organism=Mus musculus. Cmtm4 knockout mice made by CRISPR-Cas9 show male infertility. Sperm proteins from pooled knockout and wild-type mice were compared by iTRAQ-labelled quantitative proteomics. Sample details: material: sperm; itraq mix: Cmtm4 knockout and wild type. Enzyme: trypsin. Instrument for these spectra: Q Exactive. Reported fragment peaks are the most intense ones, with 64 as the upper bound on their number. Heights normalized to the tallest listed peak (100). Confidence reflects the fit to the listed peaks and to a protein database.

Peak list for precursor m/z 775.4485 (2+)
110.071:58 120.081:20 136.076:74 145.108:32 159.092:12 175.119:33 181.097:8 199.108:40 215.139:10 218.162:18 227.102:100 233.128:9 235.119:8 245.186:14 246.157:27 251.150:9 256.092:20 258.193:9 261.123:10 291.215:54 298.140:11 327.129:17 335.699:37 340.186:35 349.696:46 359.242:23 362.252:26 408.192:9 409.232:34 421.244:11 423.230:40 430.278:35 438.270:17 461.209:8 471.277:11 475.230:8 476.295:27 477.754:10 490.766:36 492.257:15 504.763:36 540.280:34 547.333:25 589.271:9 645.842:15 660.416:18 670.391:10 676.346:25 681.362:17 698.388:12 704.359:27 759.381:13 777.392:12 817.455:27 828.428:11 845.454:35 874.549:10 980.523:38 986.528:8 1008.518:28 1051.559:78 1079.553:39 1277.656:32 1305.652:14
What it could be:
- [iTRAQ4plex]-TLAMDTILANAK[iTRAQ4plex] | 99%
Formula: C62[13C]6H120N16[15N]2O20S
Bond coverage: 10 of 11
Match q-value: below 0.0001
Taxon: Mus musculus
Neutral mass: 1548.882 Da
Marked peaks:
110.071 58 ?
120.081 20 ?
136.076 74 ?
145.108 32 intact tag
159.092 12 ?
175.119 33 ?
181.097 8 ?
199.108 40 ?
215.139 10 ?
218.162 18 a1
227.102 100 ?
233.128 9 ?
235.119 8 ?
245.186 14 ?
246.157 27 b1
251.150 9 ?
256.092 20 ?
258.193 9 ?
261.123 10 ?
291.215 54 y1
298.140 11 ?
327.129 17 ?
335.699 37 ?
340.186 35 ?
349.696 46 ?
359.242 23 b2
362.252 26 y2
408.192 9 ?
409.232 34 ?
421.244 11 ?
423.230 40 ?
430.278 35 b3
438.270 17 ?
461.209 8 ?
471.277 11 ?
475.230 8 ?
476.295 27 y3
477.754 10 ?
490.766 36 ?
492.257 15 ?
504.763 36 ?
540.280 34 ?
547.333 25 y4
589.271 9 ?
645.842 15 ?
660.416 18 y5
670.391 10 ?
676.346 25 b5
681.362 17 ?
698.388 12 ?
704.359 27 ?
759.381 13 b6-H2O
777.392 12 b6
817.455 27 ?
828.428 11 ?
845.454 35 ?
874.549 10 y7
980.523 38 ?
986.528 8 ?
1008.518 28 ?
1051.559 78 ?
1079.553 39 ?
1277.656 32 ?
1305.652 14 ?